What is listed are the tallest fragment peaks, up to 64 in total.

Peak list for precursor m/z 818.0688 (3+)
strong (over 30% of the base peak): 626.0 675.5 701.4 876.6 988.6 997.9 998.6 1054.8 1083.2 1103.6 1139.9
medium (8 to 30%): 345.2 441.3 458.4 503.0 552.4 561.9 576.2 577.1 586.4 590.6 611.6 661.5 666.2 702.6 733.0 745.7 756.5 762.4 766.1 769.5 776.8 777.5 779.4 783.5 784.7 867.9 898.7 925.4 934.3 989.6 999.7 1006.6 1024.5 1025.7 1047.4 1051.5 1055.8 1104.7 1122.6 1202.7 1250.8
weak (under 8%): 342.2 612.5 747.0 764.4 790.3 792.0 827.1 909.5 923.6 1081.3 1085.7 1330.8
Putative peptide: GHFVPPGETEAGAVDWTDQLGLR (almost certain)
Modified residues: none; Molecular formula: C109H162N30O35; Precursor mass error: +1.1 ppm; Bonds covered: 16 of 22; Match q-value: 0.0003; Source protein: Tankyrase 1 binding protein 1 (Tnks1bp1, D3ZF26); Position in protein: 1133-1155; Species: Rattus norvegicus
Interpreted peaks: b3 (342.2) | y3 (345.2) | b4 (441.3) | y4 (458.4) | y9^2 (552.4) | b11^2 (561.9) | y5 (586.4) | b12^2 (590.6) | b13^2 (626.0) | y12^2 (666.2) | b14^2 (675.5) | y6 (701.4) | y6+i (702.6) | b15^2 (733.0) | y14^2 (766.1) | b17^2 (876.6) | y17^2 (909.5) | b18^2 (934.3) | y8 (988.6) | y8+i (989.6) | b19^2 (997.9) | y19^2 (1006.6) | b10 (1051.5) | b20^2 (1054.8) | b21^2 (1083.2) | y9-H2O (1085.7) | y9 (1103.6) | y9+i (1104.7) | b11 (1122.6) | b22^2 (1139.9) | y10 (1202.7) | y12 (1330.8)

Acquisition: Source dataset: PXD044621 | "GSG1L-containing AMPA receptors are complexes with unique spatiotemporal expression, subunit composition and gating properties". Sample source (organism): Rattus norvegicus. Affinity purification from solubilized rat brain membranes; SDS-PAGE, silver stain, lanes cut in two, in-gel trypsin digestion; nano-LC C18 reversed phase, Orbitrap Elite, positive ESI, CID top-10 data-dependent acquisition. Sample conditions: material: brain membranes; extract: affinity purified protein complexes, in-gel tryptic digest. Digestion of the proteins employed trypsin. Source instrument: LTQ Orbitrap Elite. Fragment masses are of low resolution, good to about 0.5 m/z.